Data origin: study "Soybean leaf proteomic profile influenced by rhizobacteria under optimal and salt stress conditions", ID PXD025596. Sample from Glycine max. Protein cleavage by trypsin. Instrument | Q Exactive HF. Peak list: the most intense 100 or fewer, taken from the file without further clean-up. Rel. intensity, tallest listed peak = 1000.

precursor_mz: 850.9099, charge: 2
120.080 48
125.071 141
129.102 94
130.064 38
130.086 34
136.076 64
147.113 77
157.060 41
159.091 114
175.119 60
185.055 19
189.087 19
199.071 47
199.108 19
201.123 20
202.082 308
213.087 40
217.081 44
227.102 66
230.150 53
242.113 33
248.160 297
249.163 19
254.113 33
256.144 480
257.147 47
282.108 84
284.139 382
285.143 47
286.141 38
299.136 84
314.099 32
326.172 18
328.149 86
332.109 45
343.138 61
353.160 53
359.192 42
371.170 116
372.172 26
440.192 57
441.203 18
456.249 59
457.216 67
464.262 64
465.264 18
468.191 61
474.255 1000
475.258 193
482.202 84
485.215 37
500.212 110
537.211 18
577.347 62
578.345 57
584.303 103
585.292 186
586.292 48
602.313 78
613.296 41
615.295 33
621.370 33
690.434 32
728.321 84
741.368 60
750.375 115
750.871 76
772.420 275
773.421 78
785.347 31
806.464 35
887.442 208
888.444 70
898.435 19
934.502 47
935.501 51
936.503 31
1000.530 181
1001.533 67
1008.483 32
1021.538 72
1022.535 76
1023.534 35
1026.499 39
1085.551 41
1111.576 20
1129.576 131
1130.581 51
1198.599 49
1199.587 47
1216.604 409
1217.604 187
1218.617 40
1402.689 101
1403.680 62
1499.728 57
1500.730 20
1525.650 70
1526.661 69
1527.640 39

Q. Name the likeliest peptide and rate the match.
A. SNPWSELDGLQPETK - almost certain

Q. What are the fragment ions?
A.
mz,ion
147.113,y1
248.160,y2
474.255,y4
602.313,y5
772.420,y7
887.442,y8
1000.530,y9
1129.576,y10
1216.604,y11
1402.689,y12
1499.728,y13
750.375,y13++
202.082,b2
299.136,b3
485.215,b4
129.102,y1-H2O
130.086,y1-NH3
230.150,y2-H2O
359.192,y3-H2O
456.249,y4-H2O
584.303,y5-H2O
585.292,y5-NH3
1198.599,y11-H2O
1199.587,y11-NH3
741.368,y13-H2O++
185.055,b2-NH3
282.108,b3-NH3
468.191,b4-NH3
457.216,a4
189.087,int. SE-CO
199.071,int. SE-H2O
199.108,int. PE-CO
217.081,int. SE
227.102,int. PE
256.144,int. PW-CO
284.139,int. PW
286.141,int. LDG
328.149,int. PET
353.160,int. PWS-H2O
371.170,int. PWS
500.212,int. PWSE
613.296,int. PWSEL
728.321,int. PWSELD
159.091,imm. W
249.163,y2 iso1
257.147,int. PW-CO iso1
285.143,int. PW iso1
372.172,int. PWS iso1
475.258,y4 iso1
586.292,y5-NH3 iso1
750.871,y13++ iso1
773.421,y7 iso1
888.444,y8 iso1
1001.533,y9 iso1
1130.581,y10 iso1
1217.604,y11 iso1
1218.617,y11 iso2
1403.680,y12 iso1
1500.730,y13 iso1

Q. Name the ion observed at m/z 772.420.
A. m/z 772.420 is labelled y7, which refers to the last 7 residues (GLQPETK), charge 1+.